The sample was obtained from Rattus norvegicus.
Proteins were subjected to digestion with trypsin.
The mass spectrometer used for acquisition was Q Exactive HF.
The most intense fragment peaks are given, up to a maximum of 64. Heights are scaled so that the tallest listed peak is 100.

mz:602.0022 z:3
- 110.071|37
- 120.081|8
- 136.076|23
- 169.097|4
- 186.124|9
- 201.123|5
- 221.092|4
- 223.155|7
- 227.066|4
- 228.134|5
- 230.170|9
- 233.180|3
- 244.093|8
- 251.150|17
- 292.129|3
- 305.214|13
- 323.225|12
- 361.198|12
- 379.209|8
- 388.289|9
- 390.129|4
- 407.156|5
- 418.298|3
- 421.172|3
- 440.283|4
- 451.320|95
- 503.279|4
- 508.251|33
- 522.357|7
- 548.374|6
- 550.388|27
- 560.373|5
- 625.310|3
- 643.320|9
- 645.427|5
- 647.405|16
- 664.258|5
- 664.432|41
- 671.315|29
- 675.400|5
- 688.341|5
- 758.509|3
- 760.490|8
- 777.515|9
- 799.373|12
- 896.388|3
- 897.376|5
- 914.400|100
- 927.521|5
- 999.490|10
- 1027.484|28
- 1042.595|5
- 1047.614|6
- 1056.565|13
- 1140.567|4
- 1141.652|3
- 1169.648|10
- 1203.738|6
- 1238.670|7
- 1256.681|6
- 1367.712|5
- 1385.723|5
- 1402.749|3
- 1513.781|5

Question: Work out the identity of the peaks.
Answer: y(1) +K[+304.2071] = 451.320 | y(2) +V = 550.388 | y(3) +N = 664.432 | y(4) +L = 777.515 | b(2) +HL = 251.150 | b(3) +Q = 379.209 | b(4) +E = 508.251 | b(5) +Y = 671.315 | b(6) +Q = 799.373 | b(7) +D = 914.400 | b(8) +L = 1027.484 | b(9) +L = 1140.567 | y(3)-NH3 = 647.405 | y(4)-NH3 = 760.490 | b(3)-H2O = 361.198 | b(7)-H2O = 896.388 | b(7)-NH3 = 897.376 | a(2) = 223.155 | a(5) = 643.320 | a(8) = 999.490 | int(LN) = 228.134 | int(QD) = 244.093 | int(YQ) = 292.129 | int(YQD) = 407.156 | int(QEY) = 421.172 | H immonium = 110.071 | Y immonium = 136.076 | tag ion = 305.214

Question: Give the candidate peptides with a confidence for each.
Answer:
  HLQEYQDLLNVK[+304.2071] | 0.99

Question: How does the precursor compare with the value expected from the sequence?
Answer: The error is -0.2 ppm relative to the theoretical m/z of 602.0023.

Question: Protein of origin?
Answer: Glial fibrillary acidic protein (Gfap, P47819), residues 343 to 354.